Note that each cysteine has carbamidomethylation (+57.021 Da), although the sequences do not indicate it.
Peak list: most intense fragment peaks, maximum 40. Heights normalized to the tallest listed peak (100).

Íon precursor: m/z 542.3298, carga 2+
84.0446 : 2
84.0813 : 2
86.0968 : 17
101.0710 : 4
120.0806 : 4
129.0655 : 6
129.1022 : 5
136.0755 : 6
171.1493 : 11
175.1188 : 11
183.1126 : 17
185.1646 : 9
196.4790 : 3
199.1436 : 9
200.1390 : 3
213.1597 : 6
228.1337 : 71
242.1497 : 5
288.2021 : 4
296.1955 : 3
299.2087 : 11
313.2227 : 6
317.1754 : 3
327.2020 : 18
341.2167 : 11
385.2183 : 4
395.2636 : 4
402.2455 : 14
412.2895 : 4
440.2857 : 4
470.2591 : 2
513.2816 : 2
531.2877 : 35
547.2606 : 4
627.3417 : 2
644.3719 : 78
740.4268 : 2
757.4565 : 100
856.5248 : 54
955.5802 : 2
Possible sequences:
#1 GAVVLLENLR (prob. 0.99)
Mods: none | Elemental formula: C48H86N14O14 | From protein: Phosphoglycerate kinase (SMACR_03048, A0A8S8ZW14) | Location: 114-123 | Precursor neutral mass: 1082.645 Da | Residues the ladder does not order: G1-A2
Peaks accounted for:
84.0446: immonium E-H2O
86.0968: immonium L/I
101.0710: a2
129.0655: b2
171.1493: int. VV-CO
175.1188: y1
185.1646: int. VL-CO
199.1436: int. VV
200.1390: a3
213.1597: int. VL
228.1337: b3
288.2021: y2
299.2087: a4
327.2020: b4
385.2183: y3-NH3
402.2455: y3
412.2895: a5
440.2857: b5
470.2591: int. LLEN
513.2816: y4-H2O
531.2877: y4
627.3417: y5-NH3
644.3719: y5
740.4268: y6-NH3
757.4565: y6
856.5248: y7

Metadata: Sample organism: Sordaria macrospora. The sample was digested using trypsin.